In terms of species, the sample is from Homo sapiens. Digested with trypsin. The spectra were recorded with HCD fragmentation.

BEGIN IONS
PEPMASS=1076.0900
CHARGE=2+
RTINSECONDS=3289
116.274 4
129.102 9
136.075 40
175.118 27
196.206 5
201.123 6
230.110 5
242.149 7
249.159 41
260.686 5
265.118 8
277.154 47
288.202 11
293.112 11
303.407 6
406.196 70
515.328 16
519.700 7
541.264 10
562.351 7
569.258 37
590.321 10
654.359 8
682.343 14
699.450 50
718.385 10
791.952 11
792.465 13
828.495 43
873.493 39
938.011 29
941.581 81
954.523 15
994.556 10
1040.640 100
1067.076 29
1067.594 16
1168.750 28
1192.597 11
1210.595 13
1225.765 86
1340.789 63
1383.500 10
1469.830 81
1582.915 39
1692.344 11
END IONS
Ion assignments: 175.118 y1 +R; 288.202 y2 +L; 515.328 y4 +QV; 699.450 y6 +AL; 828.495 y7 +E; 941.581 y8 +L; 1040.640 y9 +V; 1168.750 y10 +K; 1225.765 y11 +G; 1340.789 y12 +D; 1469.830 y13 +E; 1582.915 y14 +L; 791.952 y14 2+; 873.493 y15 2+ +Y; 938.011 y16 2+ +E; 994.556 y17 2+ +L; 277.154 b2 +YL; 406.196 b3 +E; 569.258 b4 +Y; 682.343 b5 +L; 1210.595 b10; 1192.597 b10-H2O; 249.159 a2; 541.264 a4; 1067.076 precursor-H2O 2+; 242.149 int(LQ); 265.118 int(EY-CO); 293.112 int(EY); 136.075 imm(Y)
Rank 1: YLEYLEDGKVLEALQVLR (confident, 99%)
Mods: none; Theoretical neutral mass: 2150.1623 Da; Precursor error: +1.5 ppm; Explained intensity: 88%; Protein match: WD repeat-containing protein 26 (WDR26, Q9H7D7); Protein positions: 220-237; Species: Homo sapiens; Stretches of unproven order: A13-L14, Q15-V16